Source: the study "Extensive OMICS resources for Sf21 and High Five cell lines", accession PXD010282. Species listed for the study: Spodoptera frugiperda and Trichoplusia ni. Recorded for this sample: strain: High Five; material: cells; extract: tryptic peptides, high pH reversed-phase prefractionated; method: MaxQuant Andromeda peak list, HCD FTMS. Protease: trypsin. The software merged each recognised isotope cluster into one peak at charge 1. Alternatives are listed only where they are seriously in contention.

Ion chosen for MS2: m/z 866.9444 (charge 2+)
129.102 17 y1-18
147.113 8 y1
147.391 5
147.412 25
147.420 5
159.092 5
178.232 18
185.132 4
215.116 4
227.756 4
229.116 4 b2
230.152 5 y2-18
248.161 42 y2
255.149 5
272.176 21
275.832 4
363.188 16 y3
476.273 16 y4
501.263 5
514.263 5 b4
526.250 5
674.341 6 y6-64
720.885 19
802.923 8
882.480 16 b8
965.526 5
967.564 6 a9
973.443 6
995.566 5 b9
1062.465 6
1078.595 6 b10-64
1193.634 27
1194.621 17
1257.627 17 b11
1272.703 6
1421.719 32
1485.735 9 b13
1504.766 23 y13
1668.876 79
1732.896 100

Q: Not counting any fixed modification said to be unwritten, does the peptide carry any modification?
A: Yes, the following: oxidation on M10.

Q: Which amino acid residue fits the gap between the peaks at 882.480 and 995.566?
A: gap=113.086; residue=leucine or isoleucine (L/I); residue mass=113.084

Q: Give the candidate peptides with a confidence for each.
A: LDERPGTIIM[+15.9949]DIDTK
Assignment confidence: firm, 99%
Competing matches: none

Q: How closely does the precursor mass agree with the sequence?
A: With a calculated m/z of 866.9429, the error comes to +1.7 ppm.

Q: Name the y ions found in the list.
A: y1, y2, y3, y4 and y13.